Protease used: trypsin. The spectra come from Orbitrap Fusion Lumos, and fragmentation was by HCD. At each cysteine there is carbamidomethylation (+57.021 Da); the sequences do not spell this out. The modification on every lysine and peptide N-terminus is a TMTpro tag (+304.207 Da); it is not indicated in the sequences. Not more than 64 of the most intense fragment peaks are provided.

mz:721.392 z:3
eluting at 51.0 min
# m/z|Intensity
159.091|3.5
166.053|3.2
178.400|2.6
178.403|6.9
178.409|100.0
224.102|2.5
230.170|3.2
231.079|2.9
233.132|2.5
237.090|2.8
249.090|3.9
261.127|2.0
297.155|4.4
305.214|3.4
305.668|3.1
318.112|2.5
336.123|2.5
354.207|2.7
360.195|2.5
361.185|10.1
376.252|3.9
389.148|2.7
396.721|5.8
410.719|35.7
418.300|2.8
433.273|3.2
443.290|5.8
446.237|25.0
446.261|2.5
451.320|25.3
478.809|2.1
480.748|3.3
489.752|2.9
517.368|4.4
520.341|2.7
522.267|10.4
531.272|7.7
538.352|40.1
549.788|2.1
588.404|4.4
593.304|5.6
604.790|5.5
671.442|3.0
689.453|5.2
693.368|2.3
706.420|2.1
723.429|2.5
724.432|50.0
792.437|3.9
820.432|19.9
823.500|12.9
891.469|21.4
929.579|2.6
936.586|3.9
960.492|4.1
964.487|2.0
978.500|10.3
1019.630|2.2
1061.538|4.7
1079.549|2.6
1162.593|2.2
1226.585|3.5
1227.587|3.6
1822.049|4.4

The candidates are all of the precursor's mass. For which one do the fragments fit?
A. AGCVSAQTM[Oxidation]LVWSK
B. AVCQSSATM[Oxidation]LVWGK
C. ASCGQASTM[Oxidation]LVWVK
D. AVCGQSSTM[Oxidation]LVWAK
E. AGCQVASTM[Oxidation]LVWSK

Choice E (AGCQVASTM[Oxidation]LVWSK).

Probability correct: 99%
Ion assignments:
* 159.091 = W immonium
* 231.079 = int(TM[Oxidation]-H2O)
* 233.132 = int(M[Oxidation]L-CO)
* 249.090 = int(TM[Oxidation])
* 261.127 = int(M[Oxidation]L)
* 305.214 = intact tag
* 318.112 = int(STM[Oxidation]-H2O)
* 336.123 = int(STM[Oxidation])
* 354.207 = y3-NH3 2+
* 360.195 = int(M[Oxidation]LV)
* 376.252 = b1
* 433.273 = b2
* 451.320 = y1
* 520.341 = y2-H2O
* 538.352 = y2
* 593.304 = b3
* 706.420 = y3-H2O
* 724.432 = y3
* 792.437 = a5
* 820.432 = b5
* 823.500 = y4
* 891.469 = b6
* 936.586 = y5
* 960.492 = b7-H2O
* 978.500 = b7
* 1061.538 = b8-H2O
* 1079.549 = b8
* 1162.593 = b9-CH4SO
* 1226.585 = b9
* 1227.587 = b9 M+1